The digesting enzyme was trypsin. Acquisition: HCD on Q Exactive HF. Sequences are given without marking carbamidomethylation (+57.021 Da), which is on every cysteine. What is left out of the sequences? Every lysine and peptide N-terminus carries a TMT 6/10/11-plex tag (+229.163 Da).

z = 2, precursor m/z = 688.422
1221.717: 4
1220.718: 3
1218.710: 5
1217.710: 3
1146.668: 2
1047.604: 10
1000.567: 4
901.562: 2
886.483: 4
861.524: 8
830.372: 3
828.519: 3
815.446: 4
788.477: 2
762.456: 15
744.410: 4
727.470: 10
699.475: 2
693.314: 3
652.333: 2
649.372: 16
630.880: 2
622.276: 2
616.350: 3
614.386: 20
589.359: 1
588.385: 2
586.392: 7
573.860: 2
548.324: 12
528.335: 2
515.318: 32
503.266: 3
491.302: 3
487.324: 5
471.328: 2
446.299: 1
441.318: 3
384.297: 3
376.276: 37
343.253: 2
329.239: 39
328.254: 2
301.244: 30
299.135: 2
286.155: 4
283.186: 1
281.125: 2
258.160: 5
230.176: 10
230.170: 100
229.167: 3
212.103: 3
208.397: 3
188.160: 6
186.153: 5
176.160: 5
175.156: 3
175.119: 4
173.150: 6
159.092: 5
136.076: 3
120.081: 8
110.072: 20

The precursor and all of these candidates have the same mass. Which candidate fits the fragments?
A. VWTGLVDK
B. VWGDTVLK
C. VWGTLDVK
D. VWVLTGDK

D, namely VWVLTGDK.

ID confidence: almost certain
Identified fragments:
imm. W 159.092
tag ion 230.170
internal WV-CO 258.160
internal WV 286.155
a1 301.244
b1 329.239
y1 376.276
a2 487.324
y2 491.302
b2 515.318
y3 548.324
a3 586.392
b3 614.386
y4 649.372
a4 699.475
b4 727.470
y5 762.456
b5 828.519
y6 861.524
b7 1000.567
y7 1047.604